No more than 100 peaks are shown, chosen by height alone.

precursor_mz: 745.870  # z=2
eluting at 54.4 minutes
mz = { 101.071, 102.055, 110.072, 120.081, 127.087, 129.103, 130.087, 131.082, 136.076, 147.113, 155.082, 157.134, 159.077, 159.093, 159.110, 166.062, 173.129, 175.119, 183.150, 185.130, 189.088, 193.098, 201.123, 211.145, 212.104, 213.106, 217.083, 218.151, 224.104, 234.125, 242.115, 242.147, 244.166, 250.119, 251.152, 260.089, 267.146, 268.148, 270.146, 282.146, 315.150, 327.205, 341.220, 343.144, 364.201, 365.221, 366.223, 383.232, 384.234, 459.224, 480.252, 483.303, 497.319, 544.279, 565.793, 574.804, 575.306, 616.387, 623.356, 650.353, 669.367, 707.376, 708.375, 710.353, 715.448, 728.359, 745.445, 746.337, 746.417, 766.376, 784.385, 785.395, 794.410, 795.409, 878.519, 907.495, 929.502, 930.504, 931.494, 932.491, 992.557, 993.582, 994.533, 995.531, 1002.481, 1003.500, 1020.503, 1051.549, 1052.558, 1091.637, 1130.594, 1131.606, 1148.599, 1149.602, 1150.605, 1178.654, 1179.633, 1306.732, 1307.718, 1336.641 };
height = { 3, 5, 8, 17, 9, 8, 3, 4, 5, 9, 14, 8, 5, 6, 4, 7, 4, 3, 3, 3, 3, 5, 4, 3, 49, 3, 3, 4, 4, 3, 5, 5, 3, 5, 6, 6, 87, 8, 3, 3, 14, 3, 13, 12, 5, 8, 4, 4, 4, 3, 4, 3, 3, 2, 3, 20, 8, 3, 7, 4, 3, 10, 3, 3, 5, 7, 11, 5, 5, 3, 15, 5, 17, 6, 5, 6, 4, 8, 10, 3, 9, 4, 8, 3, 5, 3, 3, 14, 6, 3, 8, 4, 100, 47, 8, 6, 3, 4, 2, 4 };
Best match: GPGMPGSLSGGLDFAK - confident
Elemental formula: C65H103N17O21S
Matched intensity: 53%
Backbone bonds with an ion: 13 of 15
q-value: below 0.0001
Organism: Saccharomyces cerevisiae
Precursor neutral mass: 1489.725 Da
Annotated peaks: 120.08 immonium F, 127.09 a2, 129.10 y1-H2O, 130.09 y1-NH3, 147.11 y1, 155.08 b2, 201.12 y2-NH3, 212.10 b3, 213.11 b3 13C, 218.15 y2, 224.10 internal PGS-H2O, 242.12 internal PGS, 315.15 a4, 343.14 b4, 365.22 y3, 366.22 y3 13C, 480.25 y4, 565.79 y12-H2O^2, 574.80 y12^2, 575.31 y12^2 13C, 650.35 y6, 707.38 y7, 708.38 y7 13C, 794.41 y8, 795.41 y8 13C, 907.50 y9, 994.53 y10, 995.53 y10 13C, 1051.55 y11, 1052.56 y11 13C, 1130.59 y12-H2O, 1131.61 y12-H2O 13C, 1148.60 y12, 1149.60 y12 13C, 1150.61 y12 13C2

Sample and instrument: Sample from Saccharomyces cerevisiae. The sample: material: mitochondria; method: Orbitrap Exploris 480, DDA positive mode. Peptides were generated by digestion with trypsin.